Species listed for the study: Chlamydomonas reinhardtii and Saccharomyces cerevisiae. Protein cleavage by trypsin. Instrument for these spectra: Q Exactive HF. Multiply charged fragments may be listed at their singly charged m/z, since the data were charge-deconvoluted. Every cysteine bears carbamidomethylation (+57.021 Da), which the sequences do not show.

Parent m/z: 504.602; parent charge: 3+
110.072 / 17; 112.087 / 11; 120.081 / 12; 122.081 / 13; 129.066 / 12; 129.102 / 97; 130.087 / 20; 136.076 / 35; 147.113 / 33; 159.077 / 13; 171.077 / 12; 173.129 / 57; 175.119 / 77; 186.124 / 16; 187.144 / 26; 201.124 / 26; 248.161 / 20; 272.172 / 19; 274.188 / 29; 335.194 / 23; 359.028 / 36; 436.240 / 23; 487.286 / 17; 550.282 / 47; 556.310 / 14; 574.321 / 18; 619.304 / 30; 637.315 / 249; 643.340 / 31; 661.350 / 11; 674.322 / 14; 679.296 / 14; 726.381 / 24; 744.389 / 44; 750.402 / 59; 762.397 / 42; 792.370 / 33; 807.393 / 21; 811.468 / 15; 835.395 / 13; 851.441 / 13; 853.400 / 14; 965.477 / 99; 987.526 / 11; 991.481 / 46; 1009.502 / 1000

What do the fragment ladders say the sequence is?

The neutral mass calculated from the precursor m/z 504.602 and charge 3+ is 1510.784 Da.

The y series goes from the C-terminus, and its starting value is water plus a proton (19.018):
y1 147.113: +128.095 = K
y2 248.161: +101.048 = T
y3 335.194: +87.033 = S
y4 436.240: +101.046 = T
y5 550.282: +114.042 = N
y6 637.315: +87.033 = S
y7 750.402: +113.087 = L/I
y8 851.441: +101.039 = T
What remains between the final y ion and the whole peptide (MH+)? 660.35 = an unread stretch

b series (read from the N-terminus; start 1.007, a proton):
b? 487.286: +486.279 = an unread stretch
b? 574.321: +87.035 = S
b? 661.350: +87.029 = S
b? 762.397: +101.047 = T

That gives <486.279>SSTLSNTSTK; these steps do not settle the rest. Any L could be I.

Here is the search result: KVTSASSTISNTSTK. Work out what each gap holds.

KVTSA accounts for the 486.279 gap (calc. 486.280).
The whole peptide comes to 1510.784 Da, against 1510.784 measured.

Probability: 0.99
Fragment ions:
- y(1)-H2O, 129.102
- y(1)-NH3, 130.087
- y(1), 147.113
- y(2), 248.161
- y(3), 335.194
- y(4), 436.240
- b(5), 487.286
- y(5), 550.282
- b(6)-H2O, 556.310
- b(6), 574.321
- y(6)-H2O, 619.304
- y(6), 637.315
- b(7)-H2O, 643.340
- b(7), 661.350
- b(8)-H2O, 744.389
- y(7), 750.402
- b(8), 762.397
- y(8), 851.441